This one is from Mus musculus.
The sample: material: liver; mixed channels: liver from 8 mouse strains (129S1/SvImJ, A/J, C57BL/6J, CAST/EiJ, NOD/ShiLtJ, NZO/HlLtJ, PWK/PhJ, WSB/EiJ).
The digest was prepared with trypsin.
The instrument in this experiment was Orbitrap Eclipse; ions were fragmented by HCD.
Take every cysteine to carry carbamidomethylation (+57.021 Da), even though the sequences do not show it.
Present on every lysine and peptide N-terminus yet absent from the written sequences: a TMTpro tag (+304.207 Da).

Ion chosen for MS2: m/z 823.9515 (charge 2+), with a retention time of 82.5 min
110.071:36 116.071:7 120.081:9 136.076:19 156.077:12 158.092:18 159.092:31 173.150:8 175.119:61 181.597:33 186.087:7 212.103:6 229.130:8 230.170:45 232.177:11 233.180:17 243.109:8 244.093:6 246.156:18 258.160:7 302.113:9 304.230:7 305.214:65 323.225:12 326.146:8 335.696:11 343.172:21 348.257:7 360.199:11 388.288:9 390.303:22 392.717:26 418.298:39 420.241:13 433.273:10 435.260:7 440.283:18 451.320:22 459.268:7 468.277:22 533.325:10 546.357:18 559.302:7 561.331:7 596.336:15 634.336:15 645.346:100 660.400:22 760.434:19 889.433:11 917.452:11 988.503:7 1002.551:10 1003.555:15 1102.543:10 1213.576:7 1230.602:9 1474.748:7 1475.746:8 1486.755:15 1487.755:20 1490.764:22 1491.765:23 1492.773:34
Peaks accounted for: y1-NH3 158.092, Imm-W 159.092, y1 175.119, y2-NH3 229.130, internal GAD 244.093, y2 246.156, intact tag 305.214, y3-NH3 343.172, y3 360.199, a1 390.303, b1 418.298, y4 459.268, b2 546.357, y5 645.346, b3 660.400, b7 1002.551
Suggested sequence: LQNVGADWVNAR (prob. 0.99)
PTMs: only the fixed ones; Elemental formula: C66[13C]7H116N20[15N]2O21; Calculated monoisotopic mass: 1645.8861 Da; Precursor mass error: +1.4 ppm; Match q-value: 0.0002; Stretches of unproven order: V4-D7